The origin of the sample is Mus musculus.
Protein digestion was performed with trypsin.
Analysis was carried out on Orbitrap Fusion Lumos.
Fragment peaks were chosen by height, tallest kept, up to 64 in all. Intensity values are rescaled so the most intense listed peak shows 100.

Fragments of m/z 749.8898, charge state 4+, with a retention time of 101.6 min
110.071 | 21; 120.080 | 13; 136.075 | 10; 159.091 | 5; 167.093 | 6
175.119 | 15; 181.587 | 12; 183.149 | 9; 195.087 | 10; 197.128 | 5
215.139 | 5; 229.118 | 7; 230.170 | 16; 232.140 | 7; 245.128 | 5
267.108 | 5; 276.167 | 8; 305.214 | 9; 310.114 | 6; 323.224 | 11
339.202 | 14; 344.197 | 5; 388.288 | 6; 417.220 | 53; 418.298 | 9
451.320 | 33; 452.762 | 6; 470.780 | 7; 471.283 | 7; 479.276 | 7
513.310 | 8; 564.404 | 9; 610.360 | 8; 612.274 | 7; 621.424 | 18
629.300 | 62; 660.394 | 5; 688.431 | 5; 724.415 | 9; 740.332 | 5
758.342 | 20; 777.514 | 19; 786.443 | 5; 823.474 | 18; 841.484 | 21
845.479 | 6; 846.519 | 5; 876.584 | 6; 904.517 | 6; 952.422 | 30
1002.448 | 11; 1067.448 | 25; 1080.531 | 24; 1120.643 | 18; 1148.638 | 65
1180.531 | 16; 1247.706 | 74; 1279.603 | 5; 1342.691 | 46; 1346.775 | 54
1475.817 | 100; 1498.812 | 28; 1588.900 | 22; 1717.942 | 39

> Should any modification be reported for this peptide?
Yes, this peptide has a TMTpro tag on the N-terminus.

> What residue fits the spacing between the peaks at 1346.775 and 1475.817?
Gap of 129.042 observed, consistent with residue mass 129.043 for glutamate (E).

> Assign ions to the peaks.
- y1, 175.119
- y4, 417.220
- y6, 629.300
- y7, 758.342
- y9, 952.422
- y10, 1067.448
- y11, 1180.531
- y12, 1279.603
- b5, 904.517
- b5 2+, 452.762
- b7, 1148.638
- b8, 1247.706
- b9, 1346.775
- b10, 1475.817
- b11, 1588.900
- b12, 1717.942
- y6-NH3, 612.274
- y7-H2O, 740.332
- b4-NH3, 786.443
- a7, 1120.643
- internal-GH-CO, 167.093
- internal-GH, 195.087
- internal-VE, 229.118
- internal-PF, 245.128
- internal-HE, 267.108
- internal-DGH, 310.114
- internal-PFV, 344.197
- H immonium, 110.071
- F immonium, 120.080
- whole tag, 305.214

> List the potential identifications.
* [TMTpro]-RDVQTPFVVELEVLDGHEPDGGQR (0.99)